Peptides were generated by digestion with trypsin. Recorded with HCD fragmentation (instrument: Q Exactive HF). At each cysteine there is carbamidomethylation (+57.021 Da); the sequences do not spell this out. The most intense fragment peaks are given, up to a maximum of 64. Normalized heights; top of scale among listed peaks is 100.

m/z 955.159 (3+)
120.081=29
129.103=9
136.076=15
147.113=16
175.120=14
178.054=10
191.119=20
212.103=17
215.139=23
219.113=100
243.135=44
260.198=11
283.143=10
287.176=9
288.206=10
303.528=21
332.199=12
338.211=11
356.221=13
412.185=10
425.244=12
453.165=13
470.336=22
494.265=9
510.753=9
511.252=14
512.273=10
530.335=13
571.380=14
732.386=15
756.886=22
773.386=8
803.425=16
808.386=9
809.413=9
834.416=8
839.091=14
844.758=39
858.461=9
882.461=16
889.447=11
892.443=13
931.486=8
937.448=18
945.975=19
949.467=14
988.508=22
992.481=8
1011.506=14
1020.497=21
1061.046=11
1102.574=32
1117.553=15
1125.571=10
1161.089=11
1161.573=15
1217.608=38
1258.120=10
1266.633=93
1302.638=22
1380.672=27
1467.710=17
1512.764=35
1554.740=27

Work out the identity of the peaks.
immonium F at 120.081, y1 at 175.120, a2 at 191.119, internal PN at 212.103, internal IE-CO at 215.139, b2 at 219.113, internal IE at 243.135, internal PNA at 283.143, y2 at 288.206, b3 at 332.199, internal IEI-H2O at 338.211, internal IEI at 356.221, internal PNAE at 412.185, internal PNAEV at 511.252, y4 at 530.335, y6 at 732.386, y15^2 at 756.886, y7 at 803.425, y24^3 at 844.758, y17^2 at 889.447, y8 at 931.486, y18^2 at 945.975, precursor-NH3^3 at 949.467, y9 at 988.508, y19^2 at 1011.506, y20^2 at 1061.046, y10 at 1117.553, y21^2 at 1125.571, y22^2 at 1161.089, y24-NH3^2 at 1258.120, y24^2 at 1266.633, y13 at 1302.638, y15 at 1512.764

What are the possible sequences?
FALPNAEVMIHQPLGGAEGQASDIEIR, 0.99